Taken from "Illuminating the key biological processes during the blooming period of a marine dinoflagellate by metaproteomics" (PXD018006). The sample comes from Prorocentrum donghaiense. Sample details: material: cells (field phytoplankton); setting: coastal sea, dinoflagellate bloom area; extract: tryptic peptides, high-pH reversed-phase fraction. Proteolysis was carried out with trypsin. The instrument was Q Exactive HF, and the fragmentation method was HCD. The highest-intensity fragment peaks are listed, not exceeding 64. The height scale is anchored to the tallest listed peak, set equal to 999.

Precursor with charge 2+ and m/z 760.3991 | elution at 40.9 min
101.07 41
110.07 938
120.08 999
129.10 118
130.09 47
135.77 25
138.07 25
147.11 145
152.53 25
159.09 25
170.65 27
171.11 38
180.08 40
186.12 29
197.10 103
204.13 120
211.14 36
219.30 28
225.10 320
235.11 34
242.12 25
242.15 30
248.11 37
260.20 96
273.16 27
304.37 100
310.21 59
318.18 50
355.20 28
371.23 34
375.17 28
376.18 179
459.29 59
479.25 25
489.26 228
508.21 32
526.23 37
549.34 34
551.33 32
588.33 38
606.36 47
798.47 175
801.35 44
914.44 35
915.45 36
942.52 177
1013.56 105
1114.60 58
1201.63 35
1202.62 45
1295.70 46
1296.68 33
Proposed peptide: HSAETFQLFAQLK (prob. 99%)
Molecular formula: C70H106N18O20
Precursor error: +0.4 ppm
Explained intensity: 62%
Cleavages seen: 7 of 12
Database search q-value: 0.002
Residues whose order the peaks leave open: H1-S2, A3-T5, F6-Q7, A10-Q11
Fragment assignments:
101.07 41 imm(Q)
110.07 938 imm(H)
120.08 999 imm(F)
129.10 118 y1-18
130.09 47 y1-17
135.77 25 unassigned
138.07 25 unassigned
147.11 145 y1
152.53 25 unassigned
159.09 25 unassigned
170.65 27 unassigned
171.11 38 unassigned
180.08 40 unassigned
186.12 29 unassigned
197.10 103 a2
204.13 120 unassigned
211.14 36 unassigned
219.30 28 unassigned
225.10 320 b2
235.11 34 unassigned
242.12 25 unassigned
242.15 30 int(QL)
248.11 37 unassigned
260.20 96 y2
273.16 27 unassigned
304.37 100 unassigned
310.21 59 unassigned
318.18 50 unassigned
355.20 28 unassigned
371.23 34 y3-17
375.17 28 unassigned
376.18 179 unassigned
459.29 59 y4
479.25 25 unassigned
489.26 228 unassigned
508.21 32 b5-18
526.23 37 b5
549.34 34 unassigned
551.33 32 unassigned
588.33 38 unassigned
606.36 47 y5
798.47 175 unassigned
801.35 44 b7
914.44 35 b8
915.45 36 b8 isotope
942.52 177 unassigned
1013.56 105 unassigned
1114.60 58 unassigned
1201.63 35 unassigned
1202.62 45 unassigned
1295.70 46 y11
1296.68 33 unassigned